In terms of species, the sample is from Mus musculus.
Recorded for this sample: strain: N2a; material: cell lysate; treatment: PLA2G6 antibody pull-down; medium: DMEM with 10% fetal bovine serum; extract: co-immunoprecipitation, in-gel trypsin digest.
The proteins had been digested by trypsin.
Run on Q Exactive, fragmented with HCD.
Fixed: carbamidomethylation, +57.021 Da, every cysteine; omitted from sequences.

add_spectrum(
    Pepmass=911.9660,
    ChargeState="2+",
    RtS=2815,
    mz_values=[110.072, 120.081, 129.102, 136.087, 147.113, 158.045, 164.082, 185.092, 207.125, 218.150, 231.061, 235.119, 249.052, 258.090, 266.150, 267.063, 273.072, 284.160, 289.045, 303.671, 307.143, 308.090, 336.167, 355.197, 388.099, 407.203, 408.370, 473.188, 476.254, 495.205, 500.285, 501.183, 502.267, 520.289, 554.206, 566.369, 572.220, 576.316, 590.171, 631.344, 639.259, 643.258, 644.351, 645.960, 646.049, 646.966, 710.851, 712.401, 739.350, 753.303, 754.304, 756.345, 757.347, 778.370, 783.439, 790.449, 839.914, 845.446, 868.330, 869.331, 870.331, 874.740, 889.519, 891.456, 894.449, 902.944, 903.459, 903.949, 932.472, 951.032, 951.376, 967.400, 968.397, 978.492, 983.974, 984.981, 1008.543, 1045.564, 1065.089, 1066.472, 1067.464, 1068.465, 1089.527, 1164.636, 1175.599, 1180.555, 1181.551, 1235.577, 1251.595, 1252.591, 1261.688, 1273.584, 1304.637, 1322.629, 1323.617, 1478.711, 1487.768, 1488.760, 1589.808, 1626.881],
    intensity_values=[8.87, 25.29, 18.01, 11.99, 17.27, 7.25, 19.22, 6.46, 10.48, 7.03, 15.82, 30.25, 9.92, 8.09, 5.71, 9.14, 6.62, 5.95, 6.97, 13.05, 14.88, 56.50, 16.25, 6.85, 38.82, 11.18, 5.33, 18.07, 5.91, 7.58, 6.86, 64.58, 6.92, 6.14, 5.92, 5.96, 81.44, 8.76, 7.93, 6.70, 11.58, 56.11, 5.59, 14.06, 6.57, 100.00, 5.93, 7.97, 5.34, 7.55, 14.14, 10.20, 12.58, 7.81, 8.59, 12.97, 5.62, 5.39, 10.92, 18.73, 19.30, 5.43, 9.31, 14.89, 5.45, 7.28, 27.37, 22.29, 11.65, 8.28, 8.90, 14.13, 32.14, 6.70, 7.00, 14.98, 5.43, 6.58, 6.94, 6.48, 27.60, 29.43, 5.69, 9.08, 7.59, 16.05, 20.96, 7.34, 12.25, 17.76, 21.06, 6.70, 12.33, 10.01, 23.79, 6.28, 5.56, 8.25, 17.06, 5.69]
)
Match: [Delta:H(2)C(2)]-HATALEELSEQLEQAK
Certainty: 70%
Alternatives: other 30%
Annotation:
110.072: immonium H
129.102: y1-H2O
136.087: a1
147.113: y1
164.082: b1
207.125: a2
218.150: y2
235.119: b2
336.167: b3
407.203: b4
502.267: b5-H2O
520.289: b5
739.350: b13²⁺
778.370: b7
845.446: y7
891.456: b8
902.944: precursor-H2O²⁺
903.459: precursor-NH3²⁺
932.472: y8
978.492: b9
1045.564: y9
1089.527: b10-H2O
1235.577: b11
1487.768: y13
1488.760: y13 13C